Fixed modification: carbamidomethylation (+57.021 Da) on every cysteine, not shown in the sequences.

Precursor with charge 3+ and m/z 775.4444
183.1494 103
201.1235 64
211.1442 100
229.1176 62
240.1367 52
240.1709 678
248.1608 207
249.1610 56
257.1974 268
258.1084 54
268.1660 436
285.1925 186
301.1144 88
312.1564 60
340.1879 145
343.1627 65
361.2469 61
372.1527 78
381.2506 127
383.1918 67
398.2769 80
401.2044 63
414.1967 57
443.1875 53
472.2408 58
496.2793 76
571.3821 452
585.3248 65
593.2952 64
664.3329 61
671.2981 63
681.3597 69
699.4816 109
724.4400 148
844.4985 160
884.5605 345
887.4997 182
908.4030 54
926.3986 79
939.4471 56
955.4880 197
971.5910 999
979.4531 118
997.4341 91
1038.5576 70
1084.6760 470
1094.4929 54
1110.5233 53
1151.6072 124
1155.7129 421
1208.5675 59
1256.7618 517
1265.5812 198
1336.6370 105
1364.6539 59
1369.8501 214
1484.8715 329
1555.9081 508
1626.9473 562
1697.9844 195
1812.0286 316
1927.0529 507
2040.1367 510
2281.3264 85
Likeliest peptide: [Carbamyl]-KLLDNAAADLTAISGQKPLITK [possible, 45%]; or K[Carbamyl]LLDNAAADLTAISGQKPLITK [possible, 40%]
Positional isomers that this scan does not fully resolve.
Peak annotations for the leading candidate:
971.5910	y_9
1626.9473	y_16
1256.7618	y_12
2040.1367	y_20
1555.9081	y_15
1927.0529	y_19
1084.6760	y_10
571.3821	y_5
268.1660	b_2-NH3
1155.7129	y_11
884.5605	y_8
1484.8715	y_14
1812.0286	y_18
257.1974	a_2
1369.8501	y_13
248.1608	y_2
955.4880	b_9
1697.9844	y_17
285.1925	b_2
381.2506	b_3-NH3
1151.6072	b_11-H2O
699.4816	y_6
183.1494	int. PL-CO
211.1442	int. PL
301.1144	int. DNA
398.2769	b_3
372.1527	int. DNAA
496.2793	b_4-NH3
681.3597	b_6-NH3
343.1627	int. LDN
201.1235	int. IS
401.2044	int. ADLT
229.1176	int. LD
361.2469	y_3
414.1967	int. LDNA
258.1084	int. AAD

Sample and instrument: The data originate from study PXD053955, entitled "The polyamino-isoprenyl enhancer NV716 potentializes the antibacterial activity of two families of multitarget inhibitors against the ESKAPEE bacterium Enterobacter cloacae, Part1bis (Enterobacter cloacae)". The biological source of the sample is Enterobacter cloacae. Sample conditions: strain: ATCC 23355; material: cell lysate; extract: streptavidin enrichment of click-labelled proteins. Digestion of the proteins employed trypsin. The mass spectrometer was Q Exactive Plus. Charge deconvolution was applied to those fragments whose charge was readable.